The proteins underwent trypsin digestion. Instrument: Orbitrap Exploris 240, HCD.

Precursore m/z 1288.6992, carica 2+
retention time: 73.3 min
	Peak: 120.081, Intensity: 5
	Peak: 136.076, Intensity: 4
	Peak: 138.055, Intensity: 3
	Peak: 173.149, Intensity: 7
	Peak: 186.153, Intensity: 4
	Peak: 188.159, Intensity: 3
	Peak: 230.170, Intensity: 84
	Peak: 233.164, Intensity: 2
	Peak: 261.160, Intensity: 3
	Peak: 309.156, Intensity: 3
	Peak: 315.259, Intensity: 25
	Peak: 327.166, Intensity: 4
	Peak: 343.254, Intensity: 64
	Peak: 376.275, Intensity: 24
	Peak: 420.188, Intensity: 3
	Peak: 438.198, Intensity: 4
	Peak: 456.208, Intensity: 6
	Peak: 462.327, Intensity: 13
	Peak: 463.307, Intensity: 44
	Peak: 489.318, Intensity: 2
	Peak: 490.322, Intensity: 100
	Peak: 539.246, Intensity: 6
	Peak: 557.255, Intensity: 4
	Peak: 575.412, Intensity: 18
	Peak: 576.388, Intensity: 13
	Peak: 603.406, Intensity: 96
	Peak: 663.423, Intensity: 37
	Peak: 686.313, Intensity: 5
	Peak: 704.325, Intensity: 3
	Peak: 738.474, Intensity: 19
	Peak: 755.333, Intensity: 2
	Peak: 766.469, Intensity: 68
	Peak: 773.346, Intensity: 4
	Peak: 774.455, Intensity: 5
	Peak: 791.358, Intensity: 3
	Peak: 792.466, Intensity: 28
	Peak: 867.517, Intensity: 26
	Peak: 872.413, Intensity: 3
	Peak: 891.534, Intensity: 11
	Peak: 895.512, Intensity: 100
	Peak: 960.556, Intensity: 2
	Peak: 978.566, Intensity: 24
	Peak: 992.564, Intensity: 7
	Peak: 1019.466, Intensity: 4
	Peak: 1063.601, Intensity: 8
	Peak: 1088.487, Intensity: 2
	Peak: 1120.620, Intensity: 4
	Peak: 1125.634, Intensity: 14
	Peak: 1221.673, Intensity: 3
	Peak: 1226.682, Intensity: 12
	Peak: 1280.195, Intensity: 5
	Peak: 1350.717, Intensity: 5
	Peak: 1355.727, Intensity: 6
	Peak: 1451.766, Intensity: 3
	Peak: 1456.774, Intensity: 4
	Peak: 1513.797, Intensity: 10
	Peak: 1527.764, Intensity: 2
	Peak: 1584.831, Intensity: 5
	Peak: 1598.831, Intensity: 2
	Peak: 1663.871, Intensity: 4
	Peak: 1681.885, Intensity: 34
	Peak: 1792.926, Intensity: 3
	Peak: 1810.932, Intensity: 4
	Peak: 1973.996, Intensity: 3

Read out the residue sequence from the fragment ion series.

With a charge of 2+, the precursor at m/z 1288.6992 amounts to 2575.384 Da as a neutral molecule.

y ladder, starting at 19.018 for water plus a proton, read from the C-terminus:
y1 376.275: +357.257 = K(+229.16)
y2 463.307: +87.032 = S
y3 576.388: +113.081 = L/I
y4 663.423: +87.035 = S
y5 792.466: +129.043 = E
y6 891.534: +99.068 = V
y7 978.566: +87.032 = S
y8 1125.634: +147.068 = F
y9 1226.682: +101.048 = T
y10 1355.727: +129.045 = E
y11 1456.774: +101.047 = T
y12 1513.797: +57.023 = G
y13 1584.831: +71.034 = A
y14 1681.885: +97.054 = P
y15 1810.932: +129.047 = E
y16 1973.996: +163.064 = Y
Mass difference, last y ion to MH+: 602.40 = a stretch that the mass alone does not identify

b series, read from the N-terminus, starting from a proton (1.007):
b1 343.254: +342.247 = L/I with the terminal +229.16
b2 490.322: +147.068 = F
b3 603.406: +113.084 = L/I
b4 766.469: +163.063 = Y
b5 895.512: +129.043 = E
b6 992.564: +97.052 = P
b7 1063.601: +71.037 = A
b8 1120.620: +57.019 = G
b9 1221.673: +101.053 = T
b10 1350.717: +129.044 = E
b11 1451.766: +101.049 = T
b12 1598.831: +147.065 = F

Matched peptide: (tmt)-LFLYEPAGTETFSVESISK(tmt). Calculated mass: 2575.383 Da. The masses do not tell L from I, so that choice is not read from the ladders.

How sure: confident
Annotation:
490.322,b2
895.512,b5
603.406,b3
230.170,tag ion
766.469,b4
343.254,b1
463.307,y2
663.423,y4
1681.885,y14
792.466,y5
867.517,a5
315.259,a1
376.275,y1
978.566,y7
738.474,a4
575.412,a3
1125.634,y8
462.327,a2
576.388,y3
1226.682,y9
891.534,y6
1513.797,y12
1063.601,b7
992.564,b6
1355.727,y10
456.208,int PAGTE
774.455,y5-18
1350.717,b10
1584.831,y13
1280.195,parent-17(2+)
120.081,immonium F
1663.871,y14-18
1810.932,y15
1120.620,b8
557.255,int PAGTET
327.166,int PAGT
136.076,immonium Y
1456.774,y11
261.160,int FL
1451.766,b11
1221.673,b9
1973.996,y16
1792.926,y15-18
960.556,y7-18
1598.831,b12
233.164,int FL-28